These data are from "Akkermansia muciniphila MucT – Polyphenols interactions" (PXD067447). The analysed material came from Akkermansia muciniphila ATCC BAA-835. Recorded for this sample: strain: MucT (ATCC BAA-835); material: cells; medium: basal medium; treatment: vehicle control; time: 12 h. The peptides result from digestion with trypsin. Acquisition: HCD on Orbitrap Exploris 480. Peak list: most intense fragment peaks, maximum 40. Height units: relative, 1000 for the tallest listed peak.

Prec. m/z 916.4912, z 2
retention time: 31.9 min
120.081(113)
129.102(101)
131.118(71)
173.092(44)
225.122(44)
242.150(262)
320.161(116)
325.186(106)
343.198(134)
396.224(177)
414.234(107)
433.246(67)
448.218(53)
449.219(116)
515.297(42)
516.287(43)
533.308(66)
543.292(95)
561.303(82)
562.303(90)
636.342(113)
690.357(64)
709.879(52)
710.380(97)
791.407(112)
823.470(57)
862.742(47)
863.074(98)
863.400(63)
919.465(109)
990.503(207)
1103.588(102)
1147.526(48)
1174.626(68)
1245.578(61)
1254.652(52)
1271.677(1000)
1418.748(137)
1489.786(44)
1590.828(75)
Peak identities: 120.081 [imm(F)]; 129.102 [y1-H2O]; 173.092 [TA internal]; 225.122 [b2-NH3]; 242.150 [b2]; 320.161 [TAF internal]; 325.186 [b3-H2O]; 343.198 [b3]; 396.224 [b4-H2O]; 414.234 [b4]; 448.218 [QTAF internal]; 449.219 [y3]; 533.308 [a5]; 543.292 [b5-H2O]; 561.303 [b5]; 562.303 [y4]; 636.342 [y11^2]; 690.357 [y5]; 709.879 [y12^2]; 791.407 [y6]; 919.465 [y7]; 990.503 [y8]; 1103.588 [y9]; 1174.626 [y10]; 1254.652 [y11-NH3]; 1271.677 [y11]; 1418.748 [y12]; 1489.786 [y13]; 1590.828 [y14]
Peptide: LQTAFPALAQTQLC(pam)QK
Confidence in the match: favoured